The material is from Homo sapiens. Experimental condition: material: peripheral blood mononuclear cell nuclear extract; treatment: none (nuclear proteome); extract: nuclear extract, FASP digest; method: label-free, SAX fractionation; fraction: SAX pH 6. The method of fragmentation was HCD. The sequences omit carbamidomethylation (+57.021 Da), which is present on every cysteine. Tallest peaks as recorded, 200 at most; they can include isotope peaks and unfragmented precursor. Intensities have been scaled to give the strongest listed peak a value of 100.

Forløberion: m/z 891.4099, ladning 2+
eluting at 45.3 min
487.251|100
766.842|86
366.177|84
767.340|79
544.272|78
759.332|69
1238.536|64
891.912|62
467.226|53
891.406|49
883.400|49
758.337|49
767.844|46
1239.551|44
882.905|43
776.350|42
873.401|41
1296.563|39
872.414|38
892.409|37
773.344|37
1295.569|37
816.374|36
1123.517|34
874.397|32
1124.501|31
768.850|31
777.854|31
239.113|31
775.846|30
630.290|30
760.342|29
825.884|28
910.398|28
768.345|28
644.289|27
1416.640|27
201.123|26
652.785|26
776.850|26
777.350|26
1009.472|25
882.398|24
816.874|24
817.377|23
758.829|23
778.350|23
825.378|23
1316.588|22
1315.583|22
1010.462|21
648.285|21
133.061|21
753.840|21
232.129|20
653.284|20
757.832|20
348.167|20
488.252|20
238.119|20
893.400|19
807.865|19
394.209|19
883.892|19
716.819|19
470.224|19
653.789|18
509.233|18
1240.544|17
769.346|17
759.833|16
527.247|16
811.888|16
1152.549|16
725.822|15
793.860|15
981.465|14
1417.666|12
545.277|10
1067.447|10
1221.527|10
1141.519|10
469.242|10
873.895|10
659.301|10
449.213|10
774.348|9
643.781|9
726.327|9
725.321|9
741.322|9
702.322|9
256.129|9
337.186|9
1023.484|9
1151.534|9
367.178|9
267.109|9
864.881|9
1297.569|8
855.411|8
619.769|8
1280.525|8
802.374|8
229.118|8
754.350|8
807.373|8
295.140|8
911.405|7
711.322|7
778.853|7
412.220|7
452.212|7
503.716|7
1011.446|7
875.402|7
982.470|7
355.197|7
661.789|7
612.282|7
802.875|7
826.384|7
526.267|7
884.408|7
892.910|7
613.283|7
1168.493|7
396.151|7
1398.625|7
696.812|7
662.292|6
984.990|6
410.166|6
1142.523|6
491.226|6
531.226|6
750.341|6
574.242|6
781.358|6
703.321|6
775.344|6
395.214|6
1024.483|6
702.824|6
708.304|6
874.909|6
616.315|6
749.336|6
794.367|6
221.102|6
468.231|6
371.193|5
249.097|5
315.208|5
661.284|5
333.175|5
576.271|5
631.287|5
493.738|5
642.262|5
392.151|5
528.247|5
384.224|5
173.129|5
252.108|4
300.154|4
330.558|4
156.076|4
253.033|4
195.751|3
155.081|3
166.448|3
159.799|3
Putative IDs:
  VEHTYELHNN[Deamidated]GPGTVN	0.98
Calculated mass: 1780.8016 Da | Error: +2.0 ppm | Explained intensity: 66% | Backbone bonds with an ion: 14 of 15 | Protein match: Integrin alpha-IIb (ITGA2B, P08514) | Protein positions: 811-826 | Precursor neutral mass: 1780.805 Da | Residues whose order the peaks leave open: V1-E2
Identified fragments:
133.061: y1
155.081: internal-GP
201.123: a2
221.102: internal-HT-H2O
229.118: b2
232.129: y2
238.119: internal-PGT-H2O
239.113: internal-HT
249.097: internal-EH-H2O
252.108: internal-HN
256.129: internal-PGT
267.109: internal-EH
333.175: y3
348.167: b3-H2O
355.197: internal-PGTV
366.177: b3
367.178: b3 13C
449.213: b4-H2O
467.226: b4
468.231: b4 13C
469.242: y5-H2O
470.224: y5-NH3
487.251: y5
488.252: y5 13C
526.267: y6-H2O
527.247: y6-NH3
528.247: y6-NH3 13C
544.272: y6
545.277: y6 13C
612.282: b5-H2O
619.769: b10++
630.290: b5
642.262: y7-NH3
648.285: b11++
659.301: y7
696.812: b12++
716.819: b13-NH3++
725.321: b13++
725.822: b13++ 13C
726.327: b13++ 13C2
741.322: b6-H2O
759.332: b6
760.342: b6 13C
766.842: b14-H2O++
767.340: b14-H2O++ 13C
767.844: b14-H2O++ 13C2
768.345: b14-H2O++ 13C3
773.344: y8
774.348: y8 13C
775.344: y8 13C2
775.846: b14++
776.350: b14++ 13C
776.850: b14++ 13C2
777.350: b14++ 13C3
816.374: b15-H2O++
816.874: b15-H2O++ 13C
817.377: b15-H2O++ 13C2
825.378: b15++
825.884: b15++ 13C
826.384: b15++ 13C2
872.414: b7
882.398: parent-H2O++
882.905: parent-NH3++
883.400: parent-NH3++ 13C
891.406: parent++
891.912: parent++ 13C
892.409: parent++ 13C2
892.910: parent++ 13C3
910.398: y9
911.405: y9 13C
1009.472: b8
1023.484: y10
1024.483: y10 13C
1123.517: b9
1221.527: b10-NH3
1238.536: b10
1295.569: b11
1296.563: b11 13C
1297.569: b11 13C2
1315.583: y12
1316.588: y12 13C
1398.625: y13-H2O
1416.640: y13